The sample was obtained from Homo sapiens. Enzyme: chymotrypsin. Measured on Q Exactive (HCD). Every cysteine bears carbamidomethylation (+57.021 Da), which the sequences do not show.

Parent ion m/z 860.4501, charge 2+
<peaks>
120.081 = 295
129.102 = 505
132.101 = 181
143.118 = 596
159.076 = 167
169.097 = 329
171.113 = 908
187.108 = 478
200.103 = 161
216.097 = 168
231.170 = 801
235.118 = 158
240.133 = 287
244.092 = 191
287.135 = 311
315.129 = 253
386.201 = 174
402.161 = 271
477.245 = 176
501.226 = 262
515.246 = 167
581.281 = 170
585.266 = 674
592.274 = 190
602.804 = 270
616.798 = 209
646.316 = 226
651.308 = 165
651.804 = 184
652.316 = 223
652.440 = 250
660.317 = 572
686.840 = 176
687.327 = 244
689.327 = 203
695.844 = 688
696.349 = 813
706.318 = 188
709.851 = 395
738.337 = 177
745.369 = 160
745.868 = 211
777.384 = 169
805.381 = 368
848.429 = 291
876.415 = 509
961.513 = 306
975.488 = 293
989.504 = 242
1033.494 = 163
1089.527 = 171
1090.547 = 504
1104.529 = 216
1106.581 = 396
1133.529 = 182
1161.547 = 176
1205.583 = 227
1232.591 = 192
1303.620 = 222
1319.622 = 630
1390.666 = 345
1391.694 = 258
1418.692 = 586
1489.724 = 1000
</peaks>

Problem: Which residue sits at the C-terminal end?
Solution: The residue is leucine or isoleucine (L/I).

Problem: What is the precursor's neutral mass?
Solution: 1718.886 Da. Working: subtract the proton mass 1.00728 from the m/z, then multiply by 2.

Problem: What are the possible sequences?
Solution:
  VSAQDLPHIEN[Deamidated]GGVAVL (98%)

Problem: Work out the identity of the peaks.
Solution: 1489.724 b15+ | 231.170 y2+ | 1319.622 b13+ | 1418.692 b14+ | 660.317 b13++ | 1090.547 b10+ | 187.108 b2+ | 1106.581 y11+ | 709.851 b14++ | 169.097 b2-H2O+ | 287.135 SAQ internal | 961.513 b9+ | 848.429 b8+ | 240.133 b3-H2O+ | 402.161 SAQD internal | 501.226 b5+ | 315.129 AQD internal | 1205.583 b11+ | 745.868 b15++ isotope | 592.274 PHIEN[Deamidated] internal | 651.804 b13-NH3++ | 132.101 y1+ | 477.245 PHIE internal | 386.201 b4+ | 651.308 b13-H2O++ | 745.369 b15++

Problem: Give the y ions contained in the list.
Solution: y1, y2 and y11.

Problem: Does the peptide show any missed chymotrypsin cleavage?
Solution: No missed sites.